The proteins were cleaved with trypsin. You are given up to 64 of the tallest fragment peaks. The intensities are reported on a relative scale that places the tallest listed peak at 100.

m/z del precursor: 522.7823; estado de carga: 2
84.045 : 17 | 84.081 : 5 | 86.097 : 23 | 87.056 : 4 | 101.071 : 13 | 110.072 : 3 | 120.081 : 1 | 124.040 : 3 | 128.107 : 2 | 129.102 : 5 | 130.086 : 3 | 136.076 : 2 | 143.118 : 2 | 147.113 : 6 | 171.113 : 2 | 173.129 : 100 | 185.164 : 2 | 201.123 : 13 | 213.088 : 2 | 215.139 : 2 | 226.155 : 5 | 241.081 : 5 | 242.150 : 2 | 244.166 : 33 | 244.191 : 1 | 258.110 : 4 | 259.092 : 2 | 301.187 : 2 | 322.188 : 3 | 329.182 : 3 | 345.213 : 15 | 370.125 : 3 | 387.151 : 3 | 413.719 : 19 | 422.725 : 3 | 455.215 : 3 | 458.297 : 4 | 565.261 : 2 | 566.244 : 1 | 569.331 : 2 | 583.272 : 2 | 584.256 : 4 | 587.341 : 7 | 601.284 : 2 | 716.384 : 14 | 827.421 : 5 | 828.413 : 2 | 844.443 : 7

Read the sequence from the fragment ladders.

Precursor: m/z 522.7823; charge: 2+; neutral mass: 1043.550 Da.

Here is the y series, read from the C-terminus and starting from water plus a proton (19.018):
y1 147.113: +128.095 = K
y2 244.166: +97.053 = P
y3 345.213: +101.047 = T
y4 458.297: +113.084 = L/I
y5 587.341: +129.044 = E
y6 716.384: +129.043 = E
y7 844.443: +128.059 = Q
MH+ minus the last y ion: 200.11 = a gap consistent with L/I + S, or T + V

Here is the b series, read from the N-terminus and starting from a proton (1.007):
b2 201.123: +200.116 = a gap consistent with L/I + S, or T + V
b3 329.182: +128.059 = Q

From these steps alone: [200.116 Da]QEELTPK. I and L are not distinguished.

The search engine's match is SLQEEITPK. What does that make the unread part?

200.116 Da is SL, whose residues add up to 200.116.
Peptide mass: 1043.550 Da (calculated).

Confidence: confident, 99%
Matched peaks: 84.045 E-18 immonium | 84.081 K-17 immonium | 86.097 L/I immonium | 101.071 Q immonium | 129.102 y1-18 | 130.086 y1-17 | 147.113 y1 | 173.129 a2 | 201.123 b2 | 215.139 int IT | 226.155 y2-18 | 241.081 int EE-18 | 242.150 int LQ | 244.166 y2 | 258.110 int QE | 259.092 int EE | 301.187 a3 | 329.182 b3 | 345.213 y3 | 387.151 int QEE | 413.719 y7-18^2 | 422.725 y7^2 | 458.297 y4 | 569.331 y5-18 | 587.341 y5 | 716.384 y6 | 827.421 y7-17 | 844.443 y7